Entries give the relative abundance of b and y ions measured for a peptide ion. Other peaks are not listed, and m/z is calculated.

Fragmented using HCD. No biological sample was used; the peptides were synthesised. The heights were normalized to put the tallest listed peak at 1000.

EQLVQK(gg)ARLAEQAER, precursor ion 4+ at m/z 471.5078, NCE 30
175.1190 : 350 = y1
188.1030 : 40 = y3(2+)
252.1323 : 40 = y4(2+)
258.1085 : 190 = b2
304.1616 : 370 = y2
371.1925 : 140 = b3
375.1987 : 1000 = y3
429.2372 : 50 = y10(3+)
456.2509 : 60 = b7(2+)
470.2609 : 120 = b4
471.9234 : 80 = y11(3+)
486.7647 : 140 = y8(2+)
503.2572 : 410 = y4
504.9462 : 140 = y12(3+)
522.2833 : 660 = y9(2+)
542.6409 : 20 = y13(3+)
585.3271 : 30 = y14(3+)
632.2998 : 130 = y5
643.3522 : 550 = y10(2+)
703.3369 : 50 = y6
707.3815 : 670 = y11(2+)
756.9157 : 150 = y12(2+)
816.4210 : 30 = y7
911.4945 : 170 = b7

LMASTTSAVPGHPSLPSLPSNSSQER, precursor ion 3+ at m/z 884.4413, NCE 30
175.1190 : 50 = y1
245.1318 : 430 = b2
260.1297 : 20 = y4(2+)
316.1689 : 130 = b3
403.2010 : 40 = b4
452.7096 : 80 = y8(2+)
519.2521 : 40 = y4
601.2940 : 70 = y11(2+)
606.2842 : 30 = y5
657.8361 : 10 = y12(2+)
720.3271 : 30 = y6
749.8784 : 100 = y14(2+)
807.3591 : 40 = y7
818.4079 : 70 = y15(2+)
895.4450 : 1000 = y17(2+)
904.4119 : 540 = y8
944.9792 : 180 = y18(2+)
980.4978 : 80 = y19(2+)
1017.4960 : 30 = y9
1024.0138 : 200 = y20(2+)
1074.5376 : 190 = y21(2+)
1104.5280 : 40 = y10
1125.0615 : 110 = y22(2+)
1168.5775 : 130 = y23(2+)
1201.5808 : 590 = y11
1204.0961 : 180 = y24(2+)
1314.6648 : 50 = y12
1401.6969 : 40 = y13
1498.7496 : 460 = y14
1692.8300 : 10 = y16
1789.8827 : 70 = y17

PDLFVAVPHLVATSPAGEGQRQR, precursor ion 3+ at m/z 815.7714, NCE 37
175.1190 : 150 = y1
213.0870 : 610 = b2
303.1775 : 30 = y2
326.1711 : 490 = b3
473.2395 : 180 = b4
499.7599 : 20 = y9(2+)
543.2759 : 20 = y10(2+)
545.3082 : 30 = b10(2+)
572.3079 : 90 = b5
629.3184 : 40 = y12(2+)
643.3450 : 120 = b6
644.3587 : 100 = y5
678.8525 : 100 = y13(2+)
724.4008 : 20 = b14(2+)
735.3946 : 120 = y14(2+)
803.9241 : 100 = y15(2+)
830.4227 : 20 = y7
852.4504 : 1000 = y16(2+)
901.9846 : 200 = y17(2+)
937.5032 : 400 = y18(2+)
987.0374 : 210 = y19(2+)
998.5126 : 70 = y9
1060.5717 : 180 = y20(2+)
1085.5447 : 30 = y10
1117.1136 : 50 = y21(2+)
1174.6271 : 50 = y22(2+)
1186.5923 : 30 = y11
1257.6294 : 50 = y12
1356.6979 : 50 = y13

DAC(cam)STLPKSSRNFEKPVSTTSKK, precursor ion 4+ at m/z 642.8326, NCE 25
147.1128 : 120 = y1
187.0713 : 180 = b2
347.1020 : 160 = b3
424.2478 : 230 = y8(2+)
434.1340 : 30 = b4
488.2953 : 30 = y9(2+)
564.3351 : 40 = y5
606.9650 : 30 = b16(3+)
639.9877 : 110 = b17(3+)
641.0215 : 500 = y17(3+)
648.2657 : 20 = b6
651.3672 : 160 = y6
678.7162 : 130 = y18(3+)
712.3988 : 320 = y19(3+)
741.4095 : 1000 = y20(3+)
765.3742 : 30 = b21(3+)
794.7531 : 930 = y21(3+)
797.3699 : 30 = b14(2+)
808.0726 : 210 = b22(3+)
818.4321 : 30 = y22(3+)
847.4883 : 100 = y8
848.4548 : 60 = y15(2+)
861.4174 : 180 = b15(2+)
961.0287 : 50 = y17(2+)

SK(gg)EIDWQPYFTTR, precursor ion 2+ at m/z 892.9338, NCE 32
175.1190 : 60 = y1
276.1666 : 40 = y2
330.1772 : 160 = b2
377.2143 : 90 = y3
459.2198 : 220 = b3
524.2827 : 60 = y4
572.3038 : 70 = b4
687.3308 : 90 = b5
784.3988 : 1000 = y6
873.4101 : 60 = b6
912.4574 : 320 = y7
1001.4687 : 50 = b7
1098.5215 : 550 = b8
1213.5636 : 520 = y9
1326.6477 : 320 = y10
1455.6903 : 450 = y11

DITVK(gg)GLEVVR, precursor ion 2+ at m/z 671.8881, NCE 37
175.1190 : 160 = y1
229.1183 : 230 = b2
274.1874 : 60 = y2
330.1660 : 190 = b3
373.2558 : 120 = y3
457.7745 : 110 = y7(2+)
502.2984 : 100 = y4
507.3087 : 40 = y8(2+)
557.8326 : 10 = y9(2+)
615.3824 : 90 = y5
672.4039 : 1000 = y6
914.5418 : 750 = y7
1013.6102 : 220 = y8
1114.6578 : 270 = y9

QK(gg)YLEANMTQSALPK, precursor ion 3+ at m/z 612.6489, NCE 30
147.1128 : 190 = y1
244.1656 : 1000 = y2
322.1923 : 30 = y6(2+)
357.2496 : 180 = y3
371.2037 : 60 = b2
372.7162 : 60 = y7(2+)
424.2191 : 40 = b6(2+)
428.2867 : 80 = y4
481.2405 : 140 = b7(2+)
515.3188 : 390 = y5
534.2671 : 80 = b3
595.2977 : 130 = y11(2+)
643.3774 : 670 = y6
647.3511 : 60 = b4
704.8299 : 30 = b11(2+)
744.4250 : 990 = y7
776.3937 : 150 = b5
847.4308 : 170 = b6
875.4655 : 260 = y8
961.4738 : 300 = b7
989.5084 : 120 = y9
1060.5455 : 50 = y10
1092.5143 : 40 = b8

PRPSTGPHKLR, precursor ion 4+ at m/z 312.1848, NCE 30
127.5842 : 80 = b2(2+)
175.1190 : 590 = y1
208.6526 : 30 = y3(2+)
219.6266 : 20 = b4(2+)
254.1611 : 800 = b2
270.1505 : 20 = b5(2+)
277.1821 : 380 = y4(2+)
288.2030 : 680 = y2
298.6612 : 100 = b6(2+)
325.7085 : 430 = y5(2+)
331.5261 : 90 = y9(3+)
347.1876 : 20 = b7(2+)
354.2192 : 450 = y6(2+)
383.5598 : 470 = y10(3+)
404.7430 : 310 = y7(2+)
416.2980 : 1000 = y3
438.2459 : 100 = b4
448.2591 : 480 = y8(2+)
496.7854 : 90 = y9(2+)
553.3569 : 490 = y4
596.3151 : 360 = b6
650.4097 : 170 = y5
707.4311 : 250 = y6
808.4788 : 60 = y7
895.5108 : 130 = y8